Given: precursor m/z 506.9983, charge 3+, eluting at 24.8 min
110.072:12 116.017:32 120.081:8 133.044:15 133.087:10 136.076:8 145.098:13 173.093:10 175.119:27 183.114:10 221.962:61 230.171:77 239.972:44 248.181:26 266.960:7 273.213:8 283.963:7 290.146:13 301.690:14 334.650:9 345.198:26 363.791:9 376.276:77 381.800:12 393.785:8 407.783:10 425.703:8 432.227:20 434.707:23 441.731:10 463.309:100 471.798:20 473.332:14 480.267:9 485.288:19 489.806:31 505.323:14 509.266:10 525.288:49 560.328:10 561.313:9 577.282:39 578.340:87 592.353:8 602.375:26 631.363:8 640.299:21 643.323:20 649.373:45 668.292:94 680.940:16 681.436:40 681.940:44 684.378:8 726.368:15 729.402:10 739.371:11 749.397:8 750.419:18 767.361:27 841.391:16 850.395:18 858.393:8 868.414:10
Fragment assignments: 463.309 (y2), 376.276 (y1), 230.171 (intact tag), 407.783 (b4++), 592.353 (y3)
Candidate: (+229.16)-K(+229.16)VGALESK(+229.16)
Probability correct: 0.90
Mods: a TMT 6/10/11-plex tag on the N-terminus, a TMT 6/10/11-plex tag on K1 and a TMT 6/10/11-plex tag on K8 | Precursor error: -1.2 ppm | Share of listed intensity explained: 18%

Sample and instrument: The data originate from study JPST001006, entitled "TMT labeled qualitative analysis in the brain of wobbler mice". The material is from Mus musculus. Brain proteins digested, TMT-labelled, pooled, high-pH reversed-phase fractionated; LC-MS/MS on Q Exactive. Conditions of this sample: material: brain; tmt mix: wobbler and wild type; fraction: 5. Enzyme used for proteolysis: trypsin. Which instrument? Q Exactive.